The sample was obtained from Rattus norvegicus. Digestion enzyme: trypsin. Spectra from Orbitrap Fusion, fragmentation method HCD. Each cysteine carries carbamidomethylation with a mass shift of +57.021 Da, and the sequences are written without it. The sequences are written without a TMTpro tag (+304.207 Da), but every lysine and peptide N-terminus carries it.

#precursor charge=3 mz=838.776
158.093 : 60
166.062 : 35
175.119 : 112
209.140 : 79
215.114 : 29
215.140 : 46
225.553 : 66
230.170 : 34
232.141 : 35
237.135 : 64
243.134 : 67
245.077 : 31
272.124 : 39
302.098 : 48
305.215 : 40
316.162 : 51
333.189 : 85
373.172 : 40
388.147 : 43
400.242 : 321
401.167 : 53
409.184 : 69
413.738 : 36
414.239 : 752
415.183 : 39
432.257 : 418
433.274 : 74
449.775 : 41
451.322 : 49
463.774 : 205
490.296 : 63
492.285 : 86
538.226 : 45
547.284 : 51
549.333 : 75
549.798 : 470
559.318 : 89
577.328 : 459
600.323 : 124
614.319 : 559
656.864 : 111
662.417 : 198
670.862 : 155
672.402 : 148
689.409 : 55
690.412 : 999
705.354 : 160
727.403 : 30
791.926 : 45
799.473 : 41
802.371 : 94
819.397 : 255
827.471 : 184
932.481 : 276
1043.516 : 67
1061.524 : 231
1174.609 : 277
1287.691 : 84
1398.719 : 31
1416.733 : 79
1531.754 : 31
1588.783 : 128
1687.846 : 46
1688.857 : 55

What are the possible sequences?
QGSLHVGDEILEINGTDVTGR (confidence 0.99)

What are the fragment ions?
b4 (690.412), b5^2 (414.239), b9^2 (614.319), b8^2 (549.798), b3 (577.328), y4 (432.257), y11 (1174.609), y9 (932.481), y8 (819.397), y10 (1061.524), b6^2 (463.774), a4 (662.417), b5 (827.471), y7 (705.354), b10^2 (670.862), b4-18 (672.402), y15 (1588.783), y1 (175.119), y8-17 (802.371), b3-18 (559.318), b7^2 (492.285), y3 (333.189), y12 (1287.691), y13 (1416.733), internal-HV-28 (209.140), a3 (549.333), b1 (433.274), internal-HVGD (409.184), internal-EI (243.134), y10-18 (1043.516), internal-HV (237.135), b2 (490.296), y1-17 (158.093), y16 13C (1688.857), internal-VGDE (401.167), y3-17 (316.162), y5 (547.284), internal-GDE (302.098), y16 (1687.846), internal-EI-28 (215.140), b12^2 (791.926), internal-NGTD (388.147), a5 (799.473), internal-GTDV (373.172), whole tag (305.215), internal-GDEI (415.183), internal-VGD (272.124), y2 (232.141), y14 (1531.754), internal-DE (245.077), y13-18 (1398.719), b11^2 (727.403), y2-17 (215.114)

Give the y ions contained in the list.
y1, y2, y3, y4, y5, y7, y8, y9, y10, y11, y12, y13, y14, y15 and y16.

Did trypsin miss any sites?
The peptide contains none.

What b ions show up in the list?
b1, b2, b3, b4, b5, b6, b7, b8, b9, b10, b11 and b12.

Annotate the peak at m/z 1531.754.
The ion y14 accounts for m/z 1531.754: the last 14 residues (DEILEINGTDVTGR), charge 1+.